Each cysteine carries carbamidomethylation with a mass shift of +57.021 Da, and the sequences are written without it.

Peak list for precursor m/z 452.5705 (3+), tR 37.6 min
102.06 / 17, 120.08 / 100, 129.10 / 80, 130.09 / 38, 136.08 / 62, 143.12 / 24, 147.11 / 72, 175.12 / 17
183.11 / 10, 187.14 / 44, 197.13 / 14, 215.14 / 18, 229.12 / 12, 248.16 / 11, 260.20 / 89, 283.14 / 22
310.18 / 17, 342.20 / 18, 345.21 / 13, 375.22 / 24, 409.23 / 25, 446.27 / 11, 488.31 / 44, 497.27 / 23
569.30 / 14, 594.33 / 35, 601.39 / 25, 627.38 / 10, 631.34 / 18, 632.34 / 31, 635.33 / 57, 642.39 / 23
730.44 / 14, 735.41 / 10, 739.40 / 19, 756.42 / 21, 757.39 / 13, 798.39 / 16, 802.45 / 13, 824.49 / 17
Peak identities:
  175.12 y1
  409.23 y3
  635.33 y5
  798.39 y6
  215.14 b2
  197.13 b2-H2O
  187.14 a2
  102.06 immonium E
  136.08 immonium Y
Likeliest peptide: TLLTEYPEPHR
Probability: 0.99
Runners-up: nothing close
Modifications: none
Calculated monoisotopic mass: 1354.6881 Da
Neutral mass: 1354.690 Da
Probably mixed in: KKELQEIIDIK, 3+, precursor 452.94. Ions: y1 147.11, y2 260.20, y3 375.22, y4 488.31, y5 601.39, b5 627.38, y6 730.44, b6 756.42

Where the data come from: The sample: organism: Treponema phagedenis; material: cell pellet. Protease used: trypsin. Analysis was carried out on Q Exactive.